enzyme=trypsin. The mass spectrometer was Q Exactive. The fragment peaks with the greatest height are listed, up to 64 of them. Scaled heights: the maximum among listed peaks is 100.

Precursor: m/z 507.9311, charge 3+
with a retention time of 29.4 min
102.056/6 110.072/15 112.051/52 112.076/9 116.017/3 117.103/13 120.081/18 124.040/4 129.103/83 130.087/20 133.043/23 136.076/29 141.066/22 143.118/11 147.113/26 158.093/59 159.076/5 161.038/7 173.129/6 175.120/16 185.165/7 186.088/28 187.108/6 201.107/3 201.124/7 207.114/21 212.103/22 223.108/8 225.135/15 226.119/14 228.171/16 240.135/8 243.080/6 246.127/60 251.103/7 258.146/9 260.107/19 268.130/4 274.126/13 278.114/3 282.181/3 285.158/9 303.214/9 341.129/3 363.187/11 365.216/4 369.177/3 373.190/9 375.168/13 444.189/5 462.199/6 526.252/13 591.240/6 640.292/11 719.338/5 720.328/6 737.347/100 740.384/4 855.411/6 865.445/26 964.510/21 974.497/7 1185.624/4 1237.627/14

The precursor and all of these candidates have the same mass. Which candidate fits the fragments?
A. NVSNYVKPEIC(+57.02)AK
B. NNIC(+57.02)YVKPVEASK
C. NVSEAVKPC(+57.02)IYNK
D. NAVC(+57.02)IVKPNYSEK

Candidate D: NAVC(+57.02)IVKPNYSEK. Matched b and y ions by option: 1 for A, 1 for B, 1 for C and 11 for D.

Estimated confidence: confident
Peak annotations:
imm. E: 102.056
y1-H2O: 129.103
y1-NH3: 130.087
imm. C(cam): 133.043
imm. Y: 136.076
y1: 147.113
a2: 158.093
b2: 186.088
y2-H2O: 258.146
b3-NH3: 268.130
b3: 285.158
y3: 363.187
y6^2+: 369.177
internal VC(+57.02)I: 373.190
internal PNY: 375.168
internal PNYS: 462.199
y4: 526.252
internal PNYSE: 591.240
y5: 640.292
y6-H2O: 719.338
y6-NH3: 720.328
y6: 737.347
y7: 865.445
y8: 964.510
y10: 1237.627